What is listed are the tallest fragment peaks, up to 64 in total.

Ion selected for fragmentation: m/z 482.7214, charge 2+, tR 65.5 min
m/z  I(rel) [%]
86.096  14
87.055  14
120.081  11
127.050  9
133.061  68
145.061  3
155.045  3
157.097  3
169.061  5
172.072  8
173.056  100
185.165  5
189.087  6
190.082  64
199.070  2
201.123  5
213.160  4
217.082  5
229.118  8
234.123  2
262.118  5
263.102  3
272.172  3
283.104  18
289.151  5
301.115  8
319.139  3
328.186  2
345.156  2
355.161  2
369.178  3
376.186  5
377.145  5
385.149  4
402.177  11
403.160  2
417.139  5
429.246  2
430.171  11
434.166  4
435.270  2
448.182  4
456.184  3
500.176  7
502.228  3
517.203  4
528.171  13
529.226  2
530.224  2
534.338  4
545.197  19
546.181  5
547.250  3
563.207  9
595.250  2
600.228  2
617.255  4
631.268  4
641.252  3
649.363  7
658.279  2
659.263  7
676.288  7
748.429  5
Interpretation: EGNFDLVGN (0.99)
Formula: C41H61N11O16 | Theoretical neutral mass: 963.4298 Da | Precursor error: -1.6 ppm | Explained intensity: 77% | Bond coverage: 6 of 8 | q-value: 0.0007 | Neutral mass: 963.428 Da | Specificity: one end was not made by the enzyme | Stretches of unproven order: E1-N3
Identified fragments: immonium L/I = 86.096 | immonium N = 87.055 | immonium F = 120.081 | y1 = 133.061 | internal VG = 157.097 | b2-H2O = 169.061 | y2-H2O = 172.072 | y2-NH3 = 173.056 | internal LV-CO = 185.165 | y2 = 190.082 | internal DL-CO = 201.123 | internal LV = 213.160 | internal DL = 229.118 | internal NF-CO = 234.123 | internal NF = 262.118 | internal FD = 263.102 | b3-H2O = 283.104 | y3 = 289.151 | b3 = 301.115 | internal GNF = 319.139 | internal DLV = 328.186 | internal FDL = 376.186 | internal NFD = 377.145 | b4-H2O = 430.171 | internal GNFD = 434.166 | b4 = 448.182 | b5-H2O = 545.197 | b5-NH3 = 546.181 | b5 = 563.207 | b6-H2O = 658.279 | b6-NH3 = 659.263 | b6 = 676.288

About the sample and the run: In terms of species, the sample is from Arabidopsis thaliana. The protease used was trypsin. Instrument used: Orbitrap Fusion. Fragmentation used: HCD.